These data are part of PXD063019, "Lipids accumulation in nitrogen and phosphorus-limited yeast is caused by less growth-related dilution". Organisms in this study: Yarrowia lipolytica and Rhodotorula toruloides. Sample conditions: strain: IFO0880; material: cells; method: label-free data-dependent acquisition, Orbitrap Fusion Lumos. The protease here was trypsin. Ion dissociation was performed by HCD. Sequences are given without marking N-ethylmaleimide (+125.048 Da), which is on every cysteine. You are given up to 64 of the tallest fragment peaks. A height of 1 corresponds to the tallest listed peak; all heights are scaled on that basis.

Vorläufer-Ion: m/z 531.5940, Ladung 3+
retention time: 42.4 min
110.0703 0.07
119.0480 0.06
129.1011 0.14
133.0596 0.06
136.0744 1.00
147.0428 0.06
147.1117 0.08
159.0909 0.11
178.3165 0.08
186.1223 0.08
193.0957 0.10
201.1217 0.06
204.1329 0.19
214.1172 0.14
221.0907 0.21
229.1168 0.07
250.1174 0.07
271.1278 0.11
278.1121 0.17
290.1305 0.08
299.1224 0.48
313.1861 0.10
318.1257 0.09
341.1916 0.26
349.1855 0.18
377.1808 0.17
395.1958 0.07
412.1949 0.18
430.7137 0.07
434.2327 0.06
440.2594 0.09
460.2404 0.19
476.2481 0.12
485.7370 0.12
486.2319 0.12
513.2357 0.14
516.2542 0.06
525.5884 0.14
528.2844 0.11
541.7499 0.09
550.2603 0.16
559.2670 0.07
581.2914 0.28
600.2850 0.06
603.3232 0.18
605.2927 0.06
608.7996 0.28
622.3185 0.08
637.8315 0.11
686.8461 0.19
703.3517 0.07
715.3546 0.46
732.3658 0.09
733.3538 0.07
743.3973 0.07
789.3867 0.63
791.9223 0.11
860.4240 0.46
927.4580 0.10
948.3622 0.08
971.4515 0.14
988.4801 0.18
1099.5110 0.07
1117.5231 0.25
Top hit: YGGVVEQAGEYVHGK (confidence 99%)
Mods: none; Elemental formula: C71H105N19O23; Calculated mass: 1591.7631 Da; Precursor error: -1.8 ppm; Matched intensity: 72%; Bond coverage: 14 of 14; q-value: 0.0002; Precursor neutral mass: 1591.760 Da; Stretches of unproven order: none
Labelled peaks:
147.1117 → y1
204.1329 → y2
341.1916 → y3
440.2594 → y4
603.3232 → y5
732.3658 → y6
789.3867 → y7
395.1958 → y7 2+
860.4240 → y8
430.7137 → y8 2+
988.4801 → y9
1117.5231 → y10
559.2670 → y10 2+
608.7996 → y11 2+
686.8461 → y13 2+
715.3546 → y14 2+
221.0907 → b2
278.1121 → b3
377.1808 → b4
476.2481 → b5
605.2927 → b6
733.3538 → b7
129.1011 → y1-H2O
186.1223 → y2-H2O
971.4515 → y9-NH3
485.7370 → y9-H2O 2+
486.2319 → y9-NH3 2+
1099.5110 → y10-H2O
550.2603 → y10-H2O 2+
600.2850 → y11-NH3 2+
193.0957 → a2
250.1174 → a3
349.1855 → a4
525.5884 → parent-H2O 3+
201.1217 → internal VE-CO
214.1172 → internal GGV
229.1168 → internal VE
313.1861 → internal GGVV
110.0703 → imm. H
136.0744 → imm. Y